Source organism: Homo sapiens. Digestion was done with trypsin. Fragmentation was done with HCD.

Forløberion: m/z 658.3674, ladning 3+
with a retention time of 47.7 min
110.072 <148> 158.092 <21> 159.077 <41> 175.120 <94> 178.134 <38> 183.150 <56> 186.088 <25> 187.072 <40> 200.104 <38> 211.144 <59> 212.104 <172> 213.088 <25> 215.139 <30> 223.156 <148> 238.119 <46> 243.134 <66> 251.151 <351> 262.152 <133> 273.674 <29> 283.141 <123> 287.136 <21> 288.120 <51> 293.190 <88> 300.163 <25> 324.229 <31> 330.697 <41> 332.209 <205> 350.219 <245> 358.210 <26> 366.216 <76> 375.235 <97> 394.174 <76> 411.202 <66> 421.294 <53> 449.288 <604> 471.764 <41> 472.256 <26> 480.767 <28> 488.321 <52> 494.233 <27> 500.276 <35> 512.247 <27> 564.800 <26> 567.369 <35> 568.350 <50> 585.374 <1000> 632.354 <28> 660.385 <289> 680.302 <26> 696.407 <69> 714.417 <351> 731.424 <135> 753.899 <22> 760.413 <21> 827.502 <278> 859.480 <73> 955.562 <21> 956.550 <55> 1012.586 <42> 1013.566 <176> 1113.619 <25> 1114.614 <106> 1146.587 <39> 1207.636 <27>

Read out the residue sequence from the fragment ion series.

The 3+ precursor at m/z 658.3674 corresponds to a neutral mass of 1972.080 Da.

y ions, from the C-terminus, starting at water plus a proton (19.018):
y1 175.120: +156.102 = R
y2 262.152: +87.032 = S
y3 375.235: +113.083 = L/I
y4 488.321: +113.086 = L/I
y5 585.374: +97.053 = P
y6 714.417: +129.043 = E
y7 827.502: +113.085 = L/I
y8 956.550: +129.048 = perhaps E
y9 1013.566: +57.016 = G
y10 1114.614: +101.048 = T
Subtracting the last y ion from MH+: 858.47 = an unread stretch

b series, N-terminal residue first, counted from a proton (1.007):
b2 251.151: +250.144 = a gap that could be H + L/I
b3 350.219: +99.068 = V
b4 449.288: +99.069 = V
b6 660.385: +211.097 = a gap that could be N + P
b7 731.424: +71.039 = A
b8 859.480: +128.056 = Q
b? 1146.587: +287.107 = a gap that could be T + W

Result: <250.144>VV<211.097>AQTG<129.048>LEPLLSR, incomplete where a mass is shown. Any L could be I.

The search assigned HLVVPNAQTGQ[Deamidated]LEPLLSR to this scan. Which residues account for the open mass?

250.144: HL, 250.143 by calculation
211.097: PN, 211.096 by calculation
129.048: Q[Deamidated], 129.043 by calculation
Calculated mass 1972.074 Da; observed 1972.080 Da.

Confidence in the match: 99%
Labelled peaks: 175.120 y1; 262.152 y2; 375.235 y3; 488.321 y4; 585.374 y5; 293.190 y5++; 714.417 y6; 827.502 y7; 956.550 y8; 1013.566 y9; 1114.614 y10; 251.151 b2; 350.219 b3; 449.288 b4; 273.674 b5++; 660.385 b6; 330.697 b6++; 731.424 b7; 366.216 b7++; 859.480 b8; 480.767 b9++; 1146.587 b11; 158.092 y1-NH3; 358.210 y3-NH3; 568.350 y5-NH3; 696.407 y6-H2O; 753.899 y14-H2O++; 332.209 b3-H2O; 471.764 b9-H2O++; 472.256 b9-NH3++; 500.276 b10-H2O++; 564.800 b11-H2O++; 223.156 a2; 421.294 a4; 159.077 TG internal; 183.150 PL-CO internal; 186.088 NA internal; 187.072 GQ[Deamidated] internal; 200.104 AQ internal; 211.144 PL internal; 212.104 PN internal; 215.139 Q[Deamidated]L-CO internal; 243.134 Q[Deamidated]L internal; 283.141 PNA internal; 287.136 QTG internal; 288.120 TGQ[Deamidated] internal; 324.229 PLL internal; 411.202 PNAQ internal; 512.247 PNAQT internal; 110.072 imm(H)